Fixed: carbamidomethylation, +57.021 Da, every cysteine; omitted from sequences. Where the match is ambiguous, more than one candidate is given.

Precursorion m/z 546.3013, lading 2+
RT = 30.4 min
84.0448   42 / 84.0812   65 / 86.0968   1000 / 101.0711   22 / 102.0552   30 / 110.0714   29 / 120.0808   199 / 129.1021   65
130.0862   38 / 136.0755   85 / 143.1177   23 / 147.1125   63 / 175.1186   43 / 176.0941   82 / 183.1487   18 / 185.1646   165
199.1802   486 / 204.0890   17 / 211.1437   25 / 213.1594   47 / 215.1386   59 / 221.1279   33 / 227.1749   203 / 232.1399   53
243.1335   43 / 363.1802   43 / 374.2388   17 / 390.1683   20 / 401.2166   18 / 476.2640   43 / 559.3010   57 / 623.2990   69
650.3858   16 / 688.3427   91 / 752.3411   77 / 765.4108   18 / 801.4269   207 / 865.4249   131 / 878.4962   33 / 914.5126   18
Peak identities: 84.0448 = imm. E-H2O | 86.0968 = imm. L/I | 102.0552 = imm. E | 175.1186 = y(1) | 199.1802 = a(2) | 215.1386 = internal LE-CO | 227.1749 = b(2) | 232.1399 = y(2) | 243.1335 = internal LE | 363.1802 = y(3) | 390.1683 = internal LEM[+15.9949] | 476.2640 = y(4) | 559.3010 = y(5)-CH4SO | 623.2990 = y(5) | 688.3427 = y(6)-CH4SO | 752.3411 = y(6) | 801.4269 = y(7)-CH4SO | 865.4249 = y(7) | 914.5126 = y(8)-CH4SO
Call: LILEM[+15.9949]IMGR, secure, 99%
Modifications: oxidation on M5; Elemental formula: C47H86N12O13S2; Theoretical neutral mass: 1090.5879 Da; Precursor error: +0.2 ppm; Cleavages seen: 7 of 8; Source protein: Peptidase M16 domain protein (Cthe_0985, A3DE38); Protein positions: 284-292; Observed mass: 1090.588 Da; Residues the ladder does not order: none

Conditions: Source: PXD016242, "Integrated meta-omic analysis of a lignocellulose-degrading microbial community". Sample conditions: organism: SEM1b microbial consortium (Ruminiclostridium thermocellum, Coprothermobacter proteolyticus, Methanothermobacter thermautotrophicus and others); material: cells from culture; medium: spruce cellulose medium; time: 18 h. Peptides were generated by digestion with trypsin. MS2 spectra: HCD, acquired on Q Exactive.